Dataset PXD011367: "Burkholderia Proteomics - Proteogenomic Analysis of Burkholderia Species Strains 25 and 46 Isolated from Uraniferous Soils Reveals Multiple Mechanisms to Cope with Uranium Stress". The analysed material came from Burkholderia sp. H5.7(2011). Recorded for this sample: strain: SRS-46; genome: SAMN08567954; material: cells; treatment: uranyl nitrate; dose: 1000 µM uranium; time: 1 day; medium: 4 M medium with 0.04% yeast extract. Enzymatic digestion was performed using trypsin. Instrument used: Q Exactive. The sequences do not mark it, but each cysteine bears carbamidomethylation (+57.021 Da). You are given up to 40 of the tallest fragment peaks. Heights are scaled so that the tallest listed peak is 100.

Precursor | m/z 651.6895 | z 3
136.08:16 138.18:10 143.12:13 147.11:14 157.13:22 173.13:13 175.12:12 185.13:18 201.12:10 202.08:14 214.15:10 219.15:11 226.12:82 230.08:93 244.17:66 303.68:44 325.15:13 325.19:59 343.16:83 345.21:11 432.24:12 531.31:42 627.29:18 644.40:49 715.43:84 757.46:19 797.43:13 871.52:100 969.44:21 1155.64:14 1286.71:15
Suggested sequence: NDIPQVMNGLGVAIVSTPK (prob. 99%)
Mods: none
Theoretical neutral mass: 1952.0401 Da
Error: +3.4 ppm
Matched intensity: 83%
Bonds covered: 12 of 18
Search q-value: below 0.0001
Observed mass: 1952.047 Da
Stretches of unproven order: N1-D2, P4-V6, M7-G9, G11-V12
What each peak is:
m/z 147.11: y1
m/z 157.13: int AI-CO
m/z 185.13: int AI
m/z 202.08: a2
m/z 226.12: int PQ
m/z 230.08: b2
m/z 244.17: y2
m/z 325.15: b3-H2O
m/z 325.19: int PQV
m/z 343.16: b3
m/z 345.21: y3
m/z 432.24: y4
m/z 531.31: y5
m/z 627.29: int PQVMNG
m/z 644.40: y6
m/z 715.43: y7
m/z 797.43: y16-NH3^2
m/z 871.52: y9
m/z 969.44: b9
m/z 1286.71: y13